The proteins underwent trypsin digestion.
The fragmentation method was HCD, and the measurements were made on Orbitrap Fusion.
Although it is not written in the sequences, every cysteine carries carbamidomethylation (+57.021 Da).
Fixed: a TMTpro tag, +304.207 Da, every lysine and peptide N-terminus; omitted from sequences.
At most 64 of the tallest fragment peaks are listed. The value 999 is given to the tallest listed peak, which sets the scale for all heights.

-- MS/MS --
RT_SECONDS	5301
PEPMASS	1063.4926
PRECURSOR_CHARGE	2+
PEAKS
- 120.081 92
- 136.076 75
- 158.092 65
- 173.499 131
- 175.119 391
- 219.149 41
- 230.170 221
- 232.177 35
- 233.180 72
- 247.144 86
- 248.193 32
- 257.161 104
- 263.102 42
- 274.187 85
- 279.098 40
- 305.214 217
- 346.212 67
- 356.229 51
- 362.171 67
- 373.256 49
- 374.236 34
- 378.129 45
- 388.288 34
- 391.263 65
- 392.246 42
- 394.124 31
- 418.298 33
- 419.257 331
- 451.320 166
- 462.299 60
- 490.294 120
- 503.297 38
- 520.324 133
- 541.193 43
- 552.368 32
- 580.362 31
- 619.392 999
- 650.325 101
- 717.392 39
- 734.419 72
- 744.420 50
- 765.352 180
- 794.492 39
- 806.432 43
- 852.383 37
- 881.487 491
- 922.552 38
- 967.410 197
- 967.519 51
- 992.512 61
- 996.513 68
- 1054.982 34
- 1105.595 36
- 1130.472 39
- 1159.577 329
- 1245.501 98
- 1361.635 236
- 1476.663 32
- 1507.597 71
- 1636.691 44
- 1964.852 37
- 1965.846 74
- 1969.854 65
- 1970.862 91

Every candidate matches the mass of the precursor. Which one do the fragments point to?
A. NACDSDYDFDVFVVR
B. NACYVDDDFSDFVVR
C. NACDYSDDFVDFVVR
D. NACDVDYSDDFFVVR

Result: A, NACDSDYDFDVFVVR. A count of matched b and y ions gives 21 for A, 9 for B, 16 for C and 11 for D.

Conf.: 99%
Ion assignments: y1 at 175.119 | y2 at 274.187 | y3 at 373.256 | y4 at 520.324 | y5 at 619.392 | y6 at 734.419 | y7 at 881.487 | y8 at 996.513 | y9 at 1159.577 | y11 at 1361.635 | y12 at 1476.663 | y13 at 1636.691 | b1 at 419.257 | b2 at 490.294 | b3 at 650.325 | b4 at 765.352 | b5 at 852.383 | b6 at 967.410 | b7 at 1130.472 | b8 at 1245.501 | b10 at 1507.597 | y1-NH3 at 158.092 | y2-NH3 at 257.161 | y3-NH3 at 356.229 | y4-NH3 at 503.297 | y6-NH3 at 717.392 | a1 at 391.263 | a2 at 462.299 | p-NH3 2+ at 1054.982 | internal-VF-CO at 219.149 | internal-VF at 247.144 | internal-DF at 263.102 | internal-DY at 279.098 | internal-VFV at 346.212 | internal-FDV at 362.171 | internal-DFD at 378.129 | internal-DYD at 394.124 | internal-DYDF at 541.193 | immonium F at 120.081 | immonium Y at 136.076 | intact tag at 305.214